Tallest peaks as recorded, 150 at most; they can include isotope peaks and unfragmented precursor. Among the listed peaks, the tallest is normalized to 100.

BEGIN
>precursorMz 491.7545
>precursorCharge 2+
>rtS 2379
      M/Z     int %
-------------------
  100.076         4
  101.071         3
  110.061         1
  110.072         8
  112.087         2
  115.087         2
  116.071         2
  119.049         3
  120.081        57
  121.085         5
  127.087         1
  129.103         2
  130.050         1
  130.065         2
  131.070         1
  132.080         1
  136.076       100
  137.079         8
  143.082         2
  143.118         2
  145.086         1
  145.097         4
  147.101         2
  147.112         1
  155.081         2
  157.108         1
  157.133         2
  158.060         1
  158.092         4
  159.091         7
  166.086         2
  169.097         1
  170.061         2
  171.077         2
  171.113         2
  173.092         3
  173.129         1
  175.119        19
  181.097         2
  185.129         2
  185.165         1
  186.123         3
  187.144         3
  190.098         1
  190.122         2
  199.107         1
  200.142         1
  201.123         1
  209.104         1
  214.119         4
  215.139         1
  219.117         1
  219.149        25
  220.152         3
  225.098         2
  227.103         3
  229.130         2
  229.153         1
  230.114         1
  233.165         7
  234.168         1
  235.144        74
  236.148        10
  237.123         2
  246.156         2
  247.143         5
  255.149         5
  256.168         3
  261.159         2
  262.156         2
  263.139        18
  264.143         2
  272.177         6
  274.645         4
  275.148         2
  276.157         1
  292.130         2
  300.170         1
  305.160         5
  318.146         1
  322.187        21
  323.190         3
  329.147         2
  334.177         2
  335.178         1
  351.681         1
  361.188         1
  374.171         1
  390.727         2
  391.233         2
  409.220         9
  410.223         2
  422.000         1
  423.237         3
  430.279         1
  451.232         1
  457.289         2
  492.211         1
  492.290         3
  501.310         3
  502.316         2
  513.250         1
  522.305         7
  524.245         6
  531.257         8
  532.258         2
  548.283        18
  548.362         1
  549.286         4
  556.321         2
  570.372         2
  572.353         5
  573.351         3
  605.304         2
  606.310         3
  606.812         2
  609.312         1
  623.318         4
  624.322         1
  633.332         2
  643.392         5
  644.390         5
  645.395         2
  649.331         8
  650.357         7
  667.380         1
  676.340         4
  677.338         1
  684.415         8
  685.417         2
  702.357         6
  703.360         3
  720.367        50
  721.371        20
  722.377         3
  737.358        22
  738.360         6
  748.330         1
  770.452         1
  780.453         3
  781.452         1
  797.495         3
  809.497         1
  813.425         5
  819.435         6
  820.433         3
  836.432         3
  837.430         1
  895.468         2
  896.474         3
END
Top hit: YVATPEFR (0.99)
Error: +2.5 ppm
Backbone bonds with an ion: 7 of 7
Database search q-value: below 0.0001
Source protein: Serine hydroxymethyltransferase (CHLRE_06g293950v5, A0A2K3DQH9)
Precursor neutral mass: 981.494 Da
Fragment matches: imm Y = 136.076 | a2 = 235.144 | imm F = 120.081 | y6 = 720.367 | y2 = 322.187 | y6 M+1 = 721.371 | y1 = 175.119 | y4 = 548.283 | b2 = 263.139 | a2 M+1 = 236.148 | imm Y M+1 = 137.079 | y4-NH3 = 531.257 | y5 = 649.331 | y7 = 819.435 | y6-H2O = 702.357 | y2-NH3 = 305.160 | imm F M+1 = 121.085 | y4 M+1 = 549.286 | y4^2+ = 274.645 | AT-CO internal = 145.097 | y1-NH3 = 158.092 | AT internal = 173.092 | y6 M+2 = 722.377 | PE internal = 227.103 | y2 M+1 = 323.190 | y6-H2O M+1 = 703.360 | y7 M+1 = 820.433 | VA-CO internal = 143.118 | TP-H2O internal = 181.097 | b2 M+1 = 264.143 | b3 = 334.177 | y4-NH3 M+1 = 532.258 | VA internal = 171.113 | imm R-NH3 = 112.087 | AT-H2O internal = 155.081 | y4^2+ M+1 = 275.148 | PEF internal = 374.171 | TP internal = 199.107 | y1-H2O = 157.108 | y3 = 451.232 | y6-H2O^2+ = 351.681 | b3 M+1 = 335.178

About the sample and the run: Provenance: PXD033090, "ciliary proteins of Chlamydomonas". Sample origin: Chlamydomonas reinhardtii. Sample details: strain: 21gr (CC-1690, mt+); genotype: wild type; material: cilia. The proteins had been digested by trypsin. The fragmentation method was HCD, and the measurements were made on Q Exactive HF.